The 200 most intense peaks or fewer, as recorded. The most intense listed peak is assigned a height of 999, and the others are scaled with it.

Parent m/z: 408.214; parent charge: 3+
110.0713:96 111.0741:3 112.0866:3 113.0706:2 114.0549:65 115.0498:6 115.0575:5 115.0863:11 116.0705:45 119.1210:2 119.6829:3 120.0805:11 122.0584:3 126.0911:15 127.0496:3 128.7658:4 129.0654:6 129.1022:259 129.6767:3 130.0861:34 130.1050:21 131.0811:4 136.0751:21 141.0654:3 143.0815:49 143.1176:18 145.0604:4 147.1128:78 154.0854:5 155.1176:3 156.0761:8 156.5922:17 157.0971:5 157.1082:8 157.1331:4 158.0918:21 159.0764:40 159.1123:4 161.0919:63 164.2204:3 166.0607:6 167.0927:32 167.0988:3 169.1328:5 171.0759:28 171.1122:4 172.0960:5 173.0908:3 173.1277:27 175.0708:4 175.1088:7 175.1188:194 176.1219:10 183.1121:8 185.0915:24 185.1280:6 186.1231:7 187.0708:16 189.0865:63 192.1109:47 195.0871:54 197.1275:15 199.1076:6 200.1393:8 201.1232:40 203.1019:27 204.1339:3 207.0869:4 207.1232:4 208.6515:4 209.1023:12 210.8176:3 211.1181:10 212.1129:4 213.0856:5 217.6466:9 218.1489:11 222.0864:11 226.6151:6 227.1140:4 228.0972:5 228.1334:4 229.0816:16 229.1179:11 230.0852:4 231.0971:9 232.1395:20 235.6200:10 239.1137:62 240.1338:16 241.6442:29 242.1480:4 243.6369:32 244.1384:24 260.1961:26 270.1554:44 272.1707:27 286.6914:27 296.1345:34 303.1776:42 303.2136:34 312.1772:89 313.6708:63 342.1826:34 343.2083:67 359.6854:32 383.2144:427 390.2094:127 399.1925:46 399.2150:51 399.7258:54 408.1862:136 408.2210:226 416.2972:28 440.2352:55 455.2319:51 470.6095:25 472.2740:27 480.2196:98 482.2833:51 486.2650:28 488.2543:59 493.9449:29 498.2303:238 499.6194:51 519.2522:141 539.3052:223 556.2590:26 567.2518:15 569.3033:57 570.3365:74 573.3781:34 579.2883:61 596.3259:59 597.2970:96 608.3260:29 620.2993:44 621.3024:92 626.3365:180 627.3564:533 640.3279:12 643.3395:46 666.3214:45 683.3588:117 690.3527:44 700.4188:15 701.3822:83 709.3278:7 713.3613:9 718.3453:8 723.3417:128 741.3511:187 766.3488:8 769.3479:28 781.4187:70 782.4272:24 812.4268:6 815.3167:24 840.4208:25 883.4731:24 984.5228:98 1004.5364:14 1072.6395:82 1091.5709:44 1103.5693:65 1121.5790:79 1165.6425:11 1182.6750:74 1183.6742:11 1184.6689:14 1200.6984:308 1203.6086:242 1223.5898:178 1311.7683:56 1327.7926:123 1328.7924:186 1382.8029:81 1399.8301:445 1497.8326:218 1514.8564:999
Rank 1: none found
Precursor neutral mass: 1221.620 Da

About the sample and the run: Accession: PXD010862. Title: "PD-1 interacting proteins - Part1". The material is from Mus musculus. Sample details: material: CD4+ effector T cells; extract: Strep-Tactin affinity purification of PD-1 complexes. The proteins underwent trypsin digestion. The measurements were made on Orbitrap Fusion Lumos. Fragments with a clear isotope pattern were recalculated as singly charged ions.